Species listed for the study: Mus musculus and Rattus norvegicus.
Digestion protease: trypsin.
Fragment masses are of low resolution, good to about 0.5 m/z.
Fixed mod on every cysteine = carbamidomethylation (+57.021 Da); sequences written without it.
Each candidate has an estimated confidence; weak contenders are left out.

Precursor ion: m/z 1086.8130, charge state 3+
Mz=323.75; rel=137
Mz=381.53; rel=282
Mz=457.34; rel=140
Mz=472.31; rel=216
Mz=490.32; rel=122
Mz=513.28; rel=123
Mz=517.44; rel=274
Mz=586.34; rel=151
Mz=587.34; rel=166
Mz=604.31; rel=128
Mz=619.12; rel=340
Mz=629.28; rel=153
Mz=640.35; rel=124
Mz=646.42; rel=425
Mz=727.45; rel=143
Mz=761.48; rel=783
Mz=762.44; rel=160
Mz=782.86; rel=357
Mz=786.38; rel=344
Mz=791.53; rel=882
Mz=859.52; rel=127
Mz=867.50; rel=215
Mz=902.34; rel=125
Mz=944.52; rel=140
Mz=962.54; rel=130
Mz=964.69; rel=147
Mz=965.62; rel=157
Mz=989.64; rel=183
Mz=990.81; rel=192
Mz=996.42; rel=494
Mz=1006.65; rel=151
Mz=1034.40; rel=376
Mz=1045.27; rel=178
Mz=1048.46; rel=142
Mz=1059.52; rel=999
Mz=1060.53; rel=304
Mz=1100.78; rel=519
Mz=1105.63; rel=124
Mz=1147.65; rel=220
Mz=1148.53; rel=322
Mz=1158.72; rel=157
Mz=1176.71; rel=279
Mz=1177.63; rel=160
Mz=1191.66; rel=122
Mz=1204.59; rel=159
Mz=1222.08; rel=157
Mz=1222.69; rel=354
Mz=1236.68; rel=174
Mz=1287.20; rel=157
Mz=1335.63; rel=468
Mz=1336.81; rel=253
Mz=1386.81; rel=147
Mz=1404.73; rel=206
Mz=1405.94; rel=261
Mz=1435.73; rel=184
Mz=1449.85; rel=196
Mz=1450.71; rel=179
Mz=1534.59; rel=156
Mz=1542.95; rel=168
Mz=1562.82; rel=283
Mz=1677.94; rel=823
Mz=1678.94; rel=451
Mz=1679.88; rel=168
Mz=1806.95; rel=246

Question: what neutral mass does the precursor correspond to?
Computed: 3257.417 Da. Method: (m/z − 1.00728) × 3.

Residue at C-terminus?
R, that is, arginine.

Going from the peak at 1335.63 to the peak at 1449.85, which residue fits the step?
The gap amounts to 114.22; the matching residue is asparagine (N) at residue mass 114.04.

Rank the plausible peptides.
TGDQEERQDYINLDESEAAAFDDEWRR - 99%

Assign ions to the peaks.
| m/z | ion |
|---|---|
| 517.44 | y3 |
| 646.42 | y4 |
| 323.75 | y4++ |
| 761.48 | y5 |
| 381.53 | y5++ |
| 1236.68 | y10 |
| 619.12 | y10++ |
| 791.53 | y13++ |
| 604.31 | y15+++ |
| 962.54 | y16++ |
| 1100.78 | y18++ |
| 1222.08 | y20++ |
| 867.50 | y21+++ |
| 1034.40 | y25+++ |
| 944.52 | b8 |
| 1059.52 | b9 |
| 1335.63 | b11 |
| 1449.85 | b12 |
| 1562.82 | b13 |
| 1677.94 | b14 |
| 1806.95 | b15 |
| 1542.95 | b26++ |
| 859.52 | y6-NH3 |
| 1147.65 | y9-H2O |
| 1435.73 | y12-NH3 |
| 513.28 | b5-H2O |
| 1204.59 | b10-H2O |
| 762.44 | y5 13C |
| 1060.53 | b9 13C |
| 1336.81 | b11 13C |
| 1450.71 | b12 13C |
| 1678.94 | b14 13C |

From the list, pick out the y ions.
y3, y4, y5, y10, y13, y15, y16, y18, y20, y21 and y25.

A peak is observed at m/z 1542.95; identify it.
The peak at m/z 1542.95 is the ion b26++, which here means the first 26 residues (TGDQEERQDYINLDESEAAAFDDEWR), charge 2+.